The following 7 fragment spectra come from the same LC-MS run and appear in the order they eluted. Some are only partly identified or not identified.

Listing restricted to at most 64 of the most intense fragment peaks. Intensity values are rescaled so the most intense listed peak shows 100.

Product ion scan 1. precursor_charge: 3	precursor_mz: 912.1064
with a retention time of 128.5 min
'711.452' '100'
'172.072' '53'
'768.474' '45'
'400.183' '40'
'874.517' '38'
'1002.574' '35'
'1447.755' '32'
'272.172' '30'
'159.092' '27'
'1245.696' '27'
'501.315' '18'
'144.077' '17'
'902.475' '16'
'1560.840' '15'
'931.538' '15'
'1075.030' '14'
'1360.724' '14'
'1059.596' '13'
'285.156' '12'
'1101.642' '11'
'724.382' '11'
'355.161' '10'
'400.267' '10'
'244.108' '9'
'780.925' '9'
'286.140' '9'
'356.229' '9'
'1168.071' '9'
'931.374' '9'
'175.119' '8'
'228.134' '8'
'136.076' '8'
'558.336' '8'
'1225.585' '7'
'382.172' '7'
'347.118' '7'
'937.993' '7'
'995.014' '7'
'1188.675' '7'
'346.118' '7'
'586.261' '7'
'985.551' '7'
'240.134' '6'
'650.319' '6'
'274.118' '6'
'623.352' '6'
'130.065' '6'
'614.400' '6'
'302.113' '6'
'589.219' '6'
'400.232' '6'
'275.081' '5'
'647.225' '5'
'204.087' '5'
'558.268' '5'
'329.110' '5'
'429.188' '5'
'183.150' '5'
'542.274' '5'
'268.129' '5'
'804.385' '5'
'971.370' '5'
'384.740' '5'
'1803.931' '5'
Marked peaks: 175.119 [y1 +R], 272.172 [y2 +P], 400.267 [y3 +K], 501.315 [y4 +T], 614.400 [y5 +I], 711.452 [y6 +P], 356.229 [y6++], 874.517 [y7 +Y], 1002.574 [y8 +Q], 1101.642 [y9 +V], 1188.675 [y10 +S], 1245.696 [y11 +G], 623.352 [y11++], 1360.724 [y12 +D], 1447.755 [y13 +S], 724.382 [y13++], 1560.840 [y14 +L], 780.925 [y14++], 1803.931 [y16 +GW], 902.475 [y16++], 937.993 [y17++ +A], 995.014 [y18++ +N], 1075.030 [y19++ +C(+57.02)], 1168.071 [y20++ +W], 1225.585 [y21++ +D], 172.072 [b2 +(+57.02)-GG], 285.156 [b3 +L], 400.183 [b4 +D], 586.261 [b5 +W], 931.374 [b8 +C(+57.02)NA], 985.551 [y8-NH3], 382.172 [b4-H2O], 971.370 [b9-NH3], 144.077 [a2], 558.268 [a5], 228.134 [internal VQ], 244.108 [internal GW], 274.118 [internal DW-CO], 275.081 [internal C(+57.02)N], 286.140 [internal GLD], 302.113 [internal DW], 346.118 [internal C(+57.02)NA], 347.118 [internal WC(+57.02)], 429.188 [internal NAGW], 136.076 [immonium Y], 159.092 [immonium W]
Rank 1: (+57.02)-GGLDWC(+57.02)NAGWLSDGSVQYPITKPR
ID confidence: 70%
Alternative assignments: another sequence or form (30%)

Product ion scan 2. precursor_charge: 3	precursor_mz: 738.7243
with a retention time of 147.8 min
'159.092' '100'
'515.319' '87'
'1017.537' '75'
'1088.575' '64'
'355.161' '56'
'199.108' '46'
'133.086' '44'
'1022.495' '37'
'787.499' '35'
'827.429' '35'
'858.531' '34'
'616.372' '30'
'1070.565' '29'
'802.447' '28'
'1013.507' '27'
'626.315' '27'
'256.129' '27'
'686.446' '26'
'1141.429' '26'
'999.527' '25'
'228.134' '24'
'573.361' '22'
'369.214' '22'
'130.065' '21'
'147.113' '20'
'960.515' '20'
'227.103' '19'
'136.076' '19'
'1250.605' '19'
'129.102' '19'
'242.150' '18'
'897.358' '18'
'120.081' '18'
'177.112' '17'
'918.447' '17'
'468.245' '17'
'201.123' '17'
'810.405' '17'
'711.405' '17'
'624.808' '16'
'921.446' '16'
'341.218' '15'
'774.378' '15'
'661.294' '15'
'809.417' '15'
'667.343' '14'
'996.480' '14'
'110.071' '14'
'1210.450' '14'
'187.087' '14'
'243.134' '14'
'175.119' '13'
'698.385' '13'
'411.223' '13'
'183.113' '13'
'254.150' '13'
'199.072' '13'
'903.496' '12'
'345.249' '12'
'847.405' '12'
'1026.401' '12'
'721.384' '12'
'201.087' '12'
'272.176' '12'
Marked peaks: 147.113 [y1 +K], 515.319 [y5], 616.372 [y6 +T], 802.447 [y7 +W], 903.496 [y8 +T], 960.515 [y9 +G], 1017.537 [y10 +G], 1088.575 [y11 +A], 201.087 [b2 +EA], 698.385 [b6], 827.429 [b7 +E], 1013.507 [b8 +W], 129.102 [y1-H2O], 201.123 [y4-NH3++], 999.527 [y10-H2O], 1070.565 [y11-H2O], 809.417 [b7-H2O], 810.405 [b7-NH3], 996.480 [b8-NH3], 199.108 [internal TP], 228.134 [internal NL], 242.150 [internal IAG], 243.134 [internal LE], 256.129 [internal PSA], 369.214 [internal PSAL], 159.092 [immonium W]
Rank 1: EAVK(+43.01)NLEWIAGGTWTPSALK
ID confidence: 65%
Alternative assignments: (+43.01)-EAVKNLEWIAGGTWTPSALK (5%); another sequence or form (30%)

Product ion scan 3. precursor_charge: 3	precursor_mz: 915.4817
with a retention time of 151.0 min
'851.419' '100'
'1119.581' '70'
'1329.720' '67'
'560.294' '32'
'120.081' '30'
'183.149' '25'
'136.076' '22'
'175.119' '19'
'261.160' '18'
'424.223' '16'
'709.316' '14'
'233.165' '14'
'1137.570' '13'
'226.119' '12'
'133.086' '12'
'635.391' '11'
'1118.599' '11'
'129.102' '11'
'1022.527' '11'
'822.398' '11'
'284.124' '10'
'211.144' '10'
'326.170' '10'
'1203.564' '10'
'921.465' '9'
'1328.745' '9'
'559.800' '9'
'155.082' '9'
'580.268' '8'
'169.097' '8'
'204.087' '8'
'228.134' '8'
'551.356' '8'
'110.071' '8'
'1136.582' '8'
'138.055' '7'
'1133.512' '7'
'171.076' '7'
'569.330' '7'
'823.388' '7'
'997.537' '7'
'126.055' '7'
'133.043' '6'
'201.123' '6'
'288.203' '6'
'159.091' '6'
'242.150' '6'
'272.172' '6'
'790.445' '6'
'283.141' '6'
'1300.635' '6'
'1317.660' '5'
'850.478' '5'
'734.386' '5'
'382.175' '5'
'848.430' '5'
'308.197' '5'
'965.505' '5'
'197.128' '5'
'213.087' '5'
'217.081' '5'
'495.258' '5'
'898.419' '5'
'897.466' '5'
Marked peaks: 175.119 [y1 +R], 288.203 [y2 +L], 635.391 [y5 +YAI], 850.478 [y7 +TN], 965.505 [y8 +N(+0.98)], 1022.527 [y9 +G], 1119.581 [y10 +P], 560.294 [y10++], 1329.720 [y12 +PI], 261.160 [b2 +LF], 424.223 [b3 +Y], 495.258 [b4 +A], 734.386 [b7 +PAA], 848.430 [b9 +GG], 1203.564 [b12 +PEE], 233.165 [a2], 155.082 [internal GP], 169.097 [internal AP], 183.149 [internal PI-CO], 197.128 [internal VP], 211.144 [internal PI], 217.081 [internal N(+0.98)T], 283.141 [internal AGGP], 284.124 [internal GPE], 308.197 [internal PIP], 382.175 [internal FYA], 120.081 [immonium F], 136.076 [immonium Y]
Rank 1: LFYAPAAGGPEELVPIPGN(+0.98)TNYAILR
ID confidence: 90%
Alternative assignments: LFYAPAAGGPEELVPIPGNTN(+0.98)YAILR (5%)

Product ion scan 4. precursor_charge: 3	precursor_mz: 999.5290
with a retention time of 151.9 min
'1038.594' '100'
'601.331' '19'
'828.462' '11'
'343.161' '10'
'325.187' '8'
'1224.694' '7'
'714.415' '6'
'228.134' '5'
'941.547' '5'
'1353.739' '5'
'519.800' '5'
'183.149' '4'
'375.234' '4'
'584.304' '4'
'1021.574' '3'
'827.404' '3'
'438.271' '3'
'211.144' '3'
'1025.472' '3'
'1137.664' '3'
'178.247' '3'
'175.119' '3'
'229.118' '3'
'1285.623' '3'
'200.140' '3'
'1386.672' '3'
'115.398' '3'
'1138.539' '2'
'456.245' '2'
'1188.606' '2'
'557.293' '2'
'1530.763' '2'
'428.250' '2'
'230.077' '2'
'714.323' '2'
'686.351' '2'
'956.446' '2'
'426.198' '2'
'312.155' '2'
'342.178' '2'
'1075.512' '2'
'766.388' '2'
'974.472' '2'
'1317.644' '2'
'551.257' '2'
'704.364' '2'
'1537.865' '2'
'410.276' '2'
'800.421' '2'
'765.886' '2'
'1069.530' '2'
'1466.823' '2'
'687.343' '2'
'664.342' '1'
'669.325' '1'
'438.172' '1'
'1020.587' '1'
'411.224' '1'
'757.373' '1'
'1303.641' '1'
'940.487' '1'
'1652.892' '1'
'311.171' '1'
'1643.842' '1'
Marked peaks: 175.119 [y1 +R], 375.234 [y3 +SL], 601.331 [y5 +PE], 714.415 [y6 +L], 828.462 [y7 +N], 941.547 [y8 +L], 1038.594 [y9 +P], 519.800 [y9++], 1137.664 [y10 +V], 1224.694 [y11 +S], 1353.739 [y12 +E], 1466.823 [y13 +L], 1537.865 [y14 +A], 228.134 [b2 +LN], 343.161 [b3 +N(+0.98)], 456.245 [b4 +L], 557.293 [b5 +T], 704.364 [b6 +F], 1530.763 [b13], 765.886 [b13++], 1643.842 [b14 +L], 584.304 [y5-NH3], 1020.587 [y9-H2O], 1021.574 [y9-NH3], 686.351 [b6-H2O], 800.421 [b7-NH3], 664.342 [b11-H2O++], 757.373 [b13-NH3++], 200.140 [a2], 428.250 [a4], 183.149 [internal PL-CO], 211.144 [internal PL], 229.118 [internal N(+0.98)L], 230.077 [internal NN(+0.98)], 325.187 [internal PLN], 438.172 [internal DHNA], 438.271 [internal PLNL], 766.388 [b13++ M+1]
Rank 1: LNN(+0.98)LTFLYLDHNALESVPLNLPESLR
ID confidence: 70%
Alternative assignments: LN(+0.98)NLTFLYLDHNALESVPLNLPESLR (30%)

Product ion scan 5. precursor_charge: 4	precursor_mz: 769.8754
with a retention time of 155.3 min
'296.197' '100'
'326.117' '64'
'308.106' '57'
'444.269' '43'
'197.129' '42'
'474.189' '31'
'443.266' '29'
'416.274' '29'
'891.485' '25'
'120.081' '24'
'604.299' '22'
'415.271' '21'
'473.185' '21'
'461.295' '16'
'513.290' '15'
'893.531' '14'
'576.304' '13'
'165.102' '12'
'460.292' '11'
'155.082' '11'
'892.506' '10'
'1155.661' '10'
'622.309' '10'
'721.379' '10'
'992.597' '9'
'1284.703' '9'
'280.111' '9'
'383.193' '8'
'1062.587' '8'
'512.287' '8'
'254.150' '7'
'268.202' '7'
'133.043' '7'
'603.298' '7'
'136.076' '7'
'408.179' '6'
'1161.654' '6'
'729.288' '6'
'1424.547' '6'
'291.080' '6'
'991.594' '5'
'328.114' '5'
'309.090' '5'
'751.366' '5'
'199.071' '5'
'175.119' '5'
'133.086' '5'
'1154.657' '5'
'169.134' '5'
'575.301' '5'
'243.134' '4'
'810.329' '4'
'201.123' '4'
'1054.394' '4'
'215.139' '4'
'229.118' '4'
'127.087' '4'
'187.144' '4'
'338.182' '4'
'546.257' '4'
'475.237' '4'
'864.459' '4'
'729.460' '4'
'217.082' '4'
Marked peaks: 175.119 [y1 +R], 338.182 [y2 +Y], 475.237 [y3 +H], 622.309 [y4 +F], 721.379 [y5 +V], 891.485 [y7 +GI], 1062.587 [y8 +K(+43.01)], 1161.654 [y9 +V], 604.299 [y4-H2O], 729.288 [b13-H2O++], 133.043 [a1], 120.081 [immonium F], 136.076 [immonium Y]
Rank 1: C(+57.02)EVM(+15.99)HGIEDSEATLEVVVK(+43.01)GIVFHYR
ID confidence: 40%
Alternative assignments: another sequence or form (60%)

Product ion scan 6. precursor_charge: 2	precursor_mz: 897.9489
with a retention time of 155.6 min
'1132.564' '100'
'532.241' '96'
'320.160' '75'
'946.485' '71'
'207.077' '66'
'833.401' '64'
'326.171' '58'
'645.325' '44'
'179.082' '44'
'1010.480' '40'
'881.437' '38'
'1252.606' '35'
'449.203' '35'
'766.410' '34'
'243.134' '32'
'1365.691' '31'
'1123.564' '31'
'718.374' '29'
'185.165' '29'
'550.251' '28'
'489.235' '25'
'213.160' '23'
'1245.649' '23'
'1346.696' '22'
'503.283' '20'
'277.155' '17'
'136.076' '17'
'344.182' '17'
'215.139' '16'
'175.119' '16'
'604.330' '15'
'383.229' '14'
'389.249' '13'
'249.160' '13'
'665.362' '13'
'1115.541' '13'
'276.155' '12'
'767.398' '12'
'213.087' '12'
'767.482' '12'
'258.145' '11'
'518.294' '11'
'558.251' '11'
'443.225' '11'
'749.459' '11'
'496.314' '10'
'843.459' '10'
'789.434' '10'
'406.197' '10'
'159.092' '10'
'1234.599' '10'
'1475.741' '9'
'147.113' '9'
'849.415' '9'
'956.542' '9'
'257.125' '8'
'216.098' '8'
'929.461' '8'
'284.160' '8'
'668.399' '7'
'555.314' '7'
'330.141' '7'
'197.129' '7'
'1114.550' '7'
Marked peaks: 147.113 [y1 +K], 276.155 [y2 +E], 503.283 [y4 +NL], 604.330 [y5 +T], 718.374 [y6 +N], 833.401 [y7 +D], 946.485 [y8 +L], 1132.564 [y9 +W], 1245.649 [y10 +L], 1346.696 [y11 +T], 1475.741 [y12 +E], 207.077 [b1 +(+43.01)-Y], 320.160 [b2 +L], 449.203 [b3 +E], 550.251 [b4 +T], 849.415 [b6 +LW], 258.145 [y2-H2O], 929.461 [y8-NH3], 1114.550 [y9-H2O], 1115.541 [y9-NH3], 532.241 [b4-H2O], 645.325 [b5-H2O], 179.082 [a1], 197.129 [internal TL-H2O], 215.139 [internal TL], 216.098 [internal NT], 243.134 [internal LE], 326.171 [internal LET-H2O], 330.141 [internal NTN], 344.182 [internal LET], 443.225 [internal NTNL], 136.076 [immonium Y], 159.092 [immonium W]
Rank 1: (+43.01)-YLETLWLDNTNLEK
ID confidence: 90%
Alternative assignments: none

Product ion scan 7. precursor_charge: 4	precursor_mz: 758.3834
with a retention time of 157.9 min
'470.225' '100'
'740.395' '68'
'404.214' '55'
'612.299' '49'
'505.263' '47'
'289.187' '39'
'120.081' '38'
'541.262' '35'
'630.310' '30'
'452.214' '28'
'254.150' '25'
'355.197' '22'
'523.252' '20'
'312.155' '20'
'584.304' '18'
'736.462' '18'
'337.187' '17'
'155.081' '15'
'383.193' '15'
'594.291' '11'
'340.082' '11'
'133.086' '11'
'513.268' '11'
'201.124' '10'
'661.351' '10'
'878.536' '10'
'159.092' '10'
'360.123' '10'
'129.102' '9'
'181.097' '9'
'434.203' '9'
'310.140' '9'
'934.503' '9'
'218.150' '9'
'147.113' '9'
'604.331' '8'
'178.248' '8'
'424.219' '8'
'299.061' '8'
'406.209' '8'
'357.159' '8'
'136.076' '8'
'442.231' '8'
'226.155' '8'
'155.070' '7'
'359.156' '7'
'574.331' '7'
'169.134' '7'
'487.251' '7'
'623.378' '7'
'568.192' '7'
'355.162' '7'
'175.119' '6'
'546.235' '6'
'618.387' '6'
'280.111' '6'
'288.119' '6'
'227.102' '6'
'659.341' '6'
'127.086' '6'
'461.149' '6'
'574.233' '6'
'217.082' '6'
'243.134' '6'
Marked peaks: -
Rank 1: no confident match

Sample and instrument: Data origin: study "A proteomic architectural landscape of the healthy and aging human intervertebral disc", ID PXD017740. The sample was sourced from Homo sapiens. Recorded for this sample: material: intervertebral disc; extract: 4M guanidine hydrochloride extract, tryptic peptides; fraction: high pH reversed-phase fraction 2. Proteolysis was carried out with trypsin. Fragmentation was carried out by HCD, with Orbitrap Fusion Lumos as the instrument.